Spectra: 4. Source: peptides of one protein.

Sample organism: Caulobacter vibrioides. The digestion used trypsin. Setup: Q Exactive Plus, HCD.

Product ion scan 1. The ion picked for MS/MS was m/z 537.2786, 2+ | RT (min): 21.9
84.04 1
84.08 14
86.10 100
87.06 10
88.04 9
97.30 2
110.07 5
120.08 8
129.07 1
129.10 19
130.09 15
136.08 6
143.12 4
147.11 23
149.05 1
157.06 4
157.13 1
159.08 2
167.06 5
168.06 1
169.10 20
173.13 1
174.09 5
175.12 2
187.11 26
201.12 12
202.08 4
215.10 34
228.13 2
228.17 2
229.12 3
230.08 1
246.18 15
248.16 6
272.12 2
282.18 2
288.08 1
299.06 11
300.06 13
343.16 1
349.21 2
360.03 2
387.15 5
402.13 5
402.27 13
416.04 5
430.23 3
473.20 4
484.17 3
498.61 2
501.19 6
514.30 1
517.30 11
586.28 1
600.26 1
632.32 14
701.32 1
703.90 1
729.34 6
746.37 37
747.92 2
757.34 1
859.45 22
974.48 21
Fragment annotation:
- imm K-NH3, 84.08
- imm L/I, 86.10
- imm N, 87.06
- imm D, 88.04
- y1-H2O+, 129.10
- y1-NH3+, 130.09
- y1+, 147.11
- a2+, 187.11
- internal DI-CO, 201.12
- internal ND-CO, 202.08
- b2+, 215.10
- internal IN, 228.13
- y2-H2O+, 228.17
- internal DI, 229.12
- internal ND, 230.08
- y2+, 246.18
- internal DGV, 272.12
- internal DDG, 288.08
- internal DIN, 343.16
- internal DDGV, 387.15
- internal NDDG, 402.13
- y4+, 402.27
- y8++, 430.23
- y5+, 517.30
- y6+, 632.32
- y7-NH3+, 729.34
- y7+, 746.37
- y8+, 859.45
- y9+, 974.48
Candidates:
1) VDINDDGVVK, 99%

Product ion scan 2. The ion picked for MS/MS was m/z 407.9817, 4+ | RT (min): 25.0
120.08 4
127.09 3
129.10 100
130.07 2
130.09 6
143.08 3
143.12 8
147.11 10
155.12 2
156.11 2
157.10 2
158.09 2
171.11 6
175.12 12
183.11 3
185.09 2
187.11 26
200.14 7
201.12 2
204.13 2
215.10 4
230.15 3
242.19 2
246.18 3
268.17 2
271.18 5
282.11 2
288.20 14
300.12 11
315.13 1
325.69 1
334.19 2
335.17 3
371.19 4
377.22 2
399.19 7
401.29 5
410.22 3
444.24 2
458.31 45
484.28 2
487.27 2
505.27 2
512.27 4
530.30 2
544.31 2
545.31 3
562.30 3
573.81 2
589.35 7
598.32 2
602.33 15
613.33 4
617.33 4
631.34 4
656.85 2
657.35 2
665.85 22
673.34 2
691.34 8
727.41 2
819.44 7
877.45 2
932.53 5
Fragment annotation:
- y1-H2O+, 129.10
- y1-NH3+, 130.09
- a2+, 143.12
- y1+, 147.11
- b2+, 171.11
- y2+, 246.18
- internal PSD-H2O, 282.11
- internal PSD, 300.12
- internal EGQ, 315.13
- y3+, 377.22
- internal PSDV, 399.19
- y7++, 410.22
- y12+++, 444.24
- y4-H2O+, 487.27
- internal PSDVL, 512.27
- y5+, 562.30
- y10++, 573.81
- b6+, 598.32
- y11++, 617.33
- y12-H2O++, 656.85
- y12-H2O++ isotope, 657.35
- y12++, 665.85
- y6-H2O+, 673.34
- y6+, 691.34
- y7+, 819.44
- y8+, 932.53
Candidates:
1) VAKPSDVLKEGQMVK, 99%

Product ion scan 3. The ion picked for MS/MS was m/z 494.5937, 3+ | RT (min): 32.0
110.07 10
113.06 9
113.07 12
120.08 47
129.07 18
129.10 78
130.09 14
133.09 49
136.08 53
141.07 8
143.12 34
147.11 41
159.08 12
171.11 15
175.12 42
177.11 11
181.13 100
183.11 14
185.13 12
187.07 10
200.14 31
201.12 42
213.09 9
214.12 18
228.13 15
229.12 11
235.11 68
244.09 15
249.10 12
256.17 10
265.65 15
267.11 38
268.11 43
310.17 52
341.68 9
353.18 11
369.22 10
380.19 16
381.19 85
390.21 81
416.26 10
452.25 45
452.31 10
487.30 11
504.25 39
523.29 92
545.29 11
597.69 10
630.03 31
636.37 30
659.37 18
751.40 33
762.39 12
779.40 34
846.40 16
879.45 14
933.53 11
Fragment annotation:
- y1-H2O+, 129.10
- y1-NH3+, 130.09
- imm Y, 136.08
- y1+, 147.11
- internal AAA, 214.12
- internal VGA, 228.13
- internal GAD, 244.09
- internal IAA, 256.17
- y2+, 310.17
- y4+, 452.25
- b4+, 504.25
- y5+, 523.29
- y6+, 636.37
- y13-NH3++, 659.37
- y7+, 751.40
- b8+, 846.40
- y9+, 879.45
Candidates:
1) M(ox)KDLVGADIAAAYK, 99%

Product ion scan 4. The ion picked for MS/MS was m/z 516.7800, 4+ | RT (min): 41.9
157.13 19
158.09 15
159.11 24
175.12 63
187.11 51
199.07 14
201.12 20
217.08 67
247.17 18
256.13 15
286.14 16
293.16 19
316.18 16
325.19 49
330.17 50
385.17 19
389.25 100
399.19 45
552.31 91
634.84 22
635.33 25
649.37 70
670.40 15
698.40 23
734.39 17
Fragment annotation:
- a2+, 157.13
- y1-NH3+, 158.09
- y1+, 175.12
- b5++, 293.16
- y5-H2O++, 316.18
- y5++, 325.19
- y3+, 389.25
- y4+, 552.31
- b11++, 634.84
- y10++, 635.33
- y5+, 649.37
- a6+, 670.40
- b6+, 698.40
Candidates:
1) ALRPM(ox)LPTKEDFPYTIR, 99%

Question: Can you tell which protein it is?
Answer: Polyribonucleotide nucleotidyltransferase (pnp, B8GWZ0).

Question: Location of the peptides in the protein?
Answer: MKDLVGADIAAAYK (245-258), ALRPMLPTKEDFPYTIR (412-428), VDINDDGVVK (589-598), VAKPSDVLKEGQMVK (661-675).

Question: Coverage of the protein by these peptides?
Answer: covered=56; length=712 residues; coverage=8%